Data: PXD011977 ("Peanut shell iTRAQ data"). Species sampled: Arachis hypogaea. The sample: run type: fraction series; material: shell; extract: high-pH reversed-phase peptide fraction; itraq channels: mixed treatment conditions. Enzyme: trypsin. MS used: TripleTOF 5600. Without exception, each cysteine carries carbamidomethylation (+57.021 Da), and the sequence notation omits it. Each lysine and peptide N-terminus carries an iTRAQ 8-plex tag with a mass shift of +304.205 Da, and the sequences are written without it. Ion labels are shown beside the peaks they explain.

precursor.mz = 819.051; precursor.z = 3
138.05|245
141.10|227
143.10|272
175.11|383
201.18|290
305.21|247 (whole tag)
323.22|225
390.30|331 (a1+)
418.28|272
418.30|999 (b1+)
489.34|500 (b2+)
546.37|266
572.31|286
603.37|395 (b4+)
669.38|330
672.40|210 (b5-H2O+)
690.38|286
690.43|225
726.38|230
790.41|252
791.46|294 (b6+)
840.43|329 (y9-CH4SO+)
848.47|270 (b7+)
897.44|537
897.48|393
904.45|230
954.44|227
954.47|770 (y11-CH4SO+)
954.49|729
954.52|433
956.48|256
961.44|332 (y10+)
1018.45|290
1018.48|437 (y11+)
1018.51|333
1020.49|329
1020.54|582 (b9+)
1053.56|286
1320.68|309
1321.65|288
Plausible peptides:
- LAGGSTGGN[Deamidated]SSGSVGGGGGPSNM[Oxidation]LR: 85%
PTMs: deamidation on N9 and oxidation on M23
Calculated mass: 2454.1712 Da
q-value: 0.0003
Protein match: MLO-like protein (MLO, A0A444Y7V0)
Organism: Arachis hypogaea
Observed mass: 2454.131 Da